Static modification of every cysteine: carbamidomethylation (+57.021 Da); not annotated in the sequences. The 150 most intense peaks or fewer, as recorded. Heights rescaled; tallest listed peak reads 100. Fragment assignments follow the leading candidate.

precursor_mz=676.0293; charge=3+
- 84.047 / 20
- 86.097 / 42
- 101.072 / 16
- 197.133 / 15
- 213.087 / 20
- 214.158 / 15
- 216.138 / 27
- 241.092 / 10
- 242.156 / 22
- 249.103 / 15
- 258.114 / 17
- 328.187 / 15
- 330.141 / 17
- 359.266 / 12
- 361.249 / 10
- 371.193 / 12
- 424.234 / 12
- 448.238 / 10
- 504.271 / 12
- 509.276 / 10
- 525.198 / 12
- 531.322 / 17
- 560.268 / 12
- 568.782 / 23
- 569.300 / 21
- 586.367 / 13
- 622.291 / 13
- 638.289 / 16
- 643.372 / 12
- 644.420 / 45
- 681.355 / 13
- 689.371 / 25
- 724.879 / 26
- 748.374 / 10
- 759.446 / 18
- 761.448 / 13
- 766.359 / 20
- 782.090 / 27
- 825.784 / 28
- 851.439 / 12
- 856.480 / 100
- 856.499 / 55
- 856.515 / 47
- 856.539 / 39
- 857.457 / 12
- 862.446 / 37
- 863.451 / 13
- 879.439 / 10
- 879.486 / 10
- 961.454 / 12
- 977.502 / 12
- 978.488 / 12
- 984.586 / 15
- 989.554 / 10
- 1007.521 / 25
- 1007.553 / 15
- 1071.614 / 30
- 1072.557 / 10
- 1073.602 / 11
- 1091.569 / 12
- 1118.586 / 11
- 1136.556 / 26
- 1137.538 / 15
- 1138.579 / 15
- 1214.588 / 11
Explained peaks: 86.097 = L/I immonium | 504.271 = b(11)++ | 560.268 = b(12)-NH3++ | 568.782 = b(12)++ | 851.439 = b(9) | 1007.521 = b(11) | 1118.586 = y(11) | 1136.556 = b(12)
Candidates:
1) GPEGSRGLPGVEGPRGPPGPR (about even)

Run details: The sample was sourced from Homo sapiens. Digested with trypsin. Spectrometer: TripleTOF 5600.